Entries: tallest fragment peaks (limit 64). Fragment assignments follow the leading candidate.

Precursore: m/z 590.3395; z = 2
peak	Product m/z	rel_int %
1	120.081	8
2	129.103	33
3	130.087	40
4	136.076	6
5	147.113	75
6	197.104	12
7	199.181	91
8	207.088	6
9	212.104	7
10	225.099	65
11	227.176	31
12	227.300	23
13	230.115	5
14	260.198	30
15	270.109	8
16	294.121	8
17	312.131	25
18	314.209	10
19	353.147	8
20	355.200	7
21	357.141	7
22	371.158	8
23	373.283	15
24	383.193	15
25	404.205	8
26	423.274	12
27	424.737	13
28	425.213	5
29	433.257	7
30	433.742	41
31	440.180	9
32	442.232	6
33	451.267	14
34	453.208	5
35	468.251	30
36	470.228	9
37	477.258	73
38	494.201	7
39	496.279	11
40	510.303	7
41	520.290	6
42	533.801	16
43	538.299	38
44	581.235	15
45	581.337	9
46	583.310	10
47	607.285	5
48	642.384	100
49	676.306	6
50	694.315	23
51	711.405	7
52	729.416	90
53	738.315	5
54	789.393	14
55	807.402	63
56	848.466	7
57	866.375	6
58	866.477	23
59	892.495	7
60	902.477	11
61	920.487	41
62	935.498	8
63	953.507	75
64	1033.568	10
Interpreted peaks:
147.113  y1 +K
260.198  y2 +I
373.283  y3 +I
642.384  y6 +PGD
729.416  y7 +S
866.477  y8 +H
433.742  y8 2+
953.507  y9 +S
477.258  y9 2+
533.801  y10 2+ +I
227.176  b2 +LI
314.209  b3 +S
451.267  b4 +H
538.299  b5 +S
807.402  b8 +PGD
404.205  b8 2+
920.487  b9 +I
1033.568  b10 +I
129.103  y1-H2O
130.087  y1-NH3
711.405  y7-H2O
848.466  y8-H2O
424.737  y8-H2O 2+
935.498  y9-H2O
468.251  y9-H2O 2+
433.257  b4-H2O
520.290  b5-H2O
789.393  b8-H2O
902.477  b9-H2O
199.181  a2
423.274  a4
510.303  a5
892.495  a9
581.337  p-H2O 2+
197.104  SH-CO internal
207.088  SH-H2O internal
225.099  SH internal
270.109  PGD internal
294.121  SHS-H2O internal
312.131  SHS internal
357.141  SPGD internal
383.193  PGDI internal
425.213  ISHS internal
496.279  PGDII internal
Possible sequences:
1. LISHSPGDIIK (very strong, 99%)
Calculated monoisotopic mass: 1178.6659 Da; Precursor error: -1.2 ppm; Matched intensity: 87%; Backbone bonds with an ion: 8 of 10; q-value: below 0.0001; Observed mass: 1178.664 Da; Cleavage: one end was not made by the enzyme; Residues whose order the peaks leave open: P6-D8

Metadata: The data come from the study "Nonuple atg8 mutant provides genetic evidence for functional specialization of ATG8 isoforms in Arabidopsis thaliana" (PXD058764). Sample origin: Arabidopsis thaliana. Conditions of this sample: strain: Col-0; material: seedlings, 7-day-old; extract: streptavidin pull-down of biotinylated proteins, on-bead trypsin digest. The digest was prepared with trypsin. Fragmentation was carried out by HCD, with Orbitrap Exploris 480 as the instrument.